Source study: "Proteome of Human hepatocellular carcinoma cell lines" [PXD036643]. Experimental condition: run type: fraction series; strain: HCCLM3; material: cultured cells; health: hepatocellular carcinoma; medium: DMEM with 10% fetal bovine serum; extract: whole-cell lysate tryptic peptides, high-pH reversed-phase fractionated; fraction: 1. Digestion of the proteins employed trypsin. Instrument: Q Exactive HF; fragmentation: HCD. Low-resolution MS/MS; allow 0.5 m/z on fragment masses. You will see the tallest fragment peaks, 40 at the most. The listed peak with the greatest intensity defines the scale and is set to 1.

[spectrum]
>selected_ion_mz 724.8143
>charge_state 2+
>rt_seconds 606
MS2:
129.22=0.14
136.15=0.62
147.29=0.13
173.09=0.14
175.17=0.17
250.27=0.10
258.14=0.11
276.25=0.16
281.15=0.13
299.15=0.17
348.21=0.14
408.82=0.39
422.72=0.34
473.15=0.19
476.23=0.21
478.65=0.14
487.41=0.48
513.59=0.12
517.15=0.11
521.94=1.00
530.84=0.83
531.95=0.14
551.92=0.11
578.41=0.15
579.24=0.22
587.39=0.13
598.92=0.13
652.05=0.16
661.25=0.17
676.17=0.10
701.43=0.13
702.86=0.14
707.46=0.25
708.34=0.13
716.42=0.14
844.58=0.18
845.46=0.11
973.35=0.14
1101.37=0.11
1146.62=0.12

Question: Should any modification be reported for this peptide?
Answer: Yes, it carries carbamidomethylation on C3 and carbamidomethylation on C5.

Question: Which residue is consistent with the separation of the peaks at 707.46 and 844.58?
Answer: The gap equals 137.12 and corresponds to histidine (H), which has a residue mass of 137.06.

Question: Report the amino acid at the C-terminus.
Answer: K, that is, lysine.

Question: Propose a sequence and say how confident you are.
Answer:
1) RTC[Carbamidomethyl]EC[Carbamidomethyl]HESIEK (99%)

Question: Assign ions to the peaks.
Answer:
129.22,a1 or y1-H2O
147.29,y1
258.14,b2
276.25,y2
422.72,b6++
476.23,y4
487.41,b7++
521.94,b8-H2O++
530.84,b8++
652.05,b10++
707.46,b5
708.34,b5 M+1
844.58,b6
845.46,b6 M+1
973.35,b7

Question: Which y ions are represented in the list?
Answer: y1, y2 and y4.

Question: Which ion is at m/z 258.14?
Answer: At m/z 258.14: b2, corresponding to the first 2 residues (RT), charge 1+.

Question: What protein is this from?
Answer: Centrosomal protein of 192 kDa (CEP192, Q8TEP8), residues 450 to 460.

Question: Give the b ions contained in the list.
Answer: b2, b5, b6, b7, b8 and b10.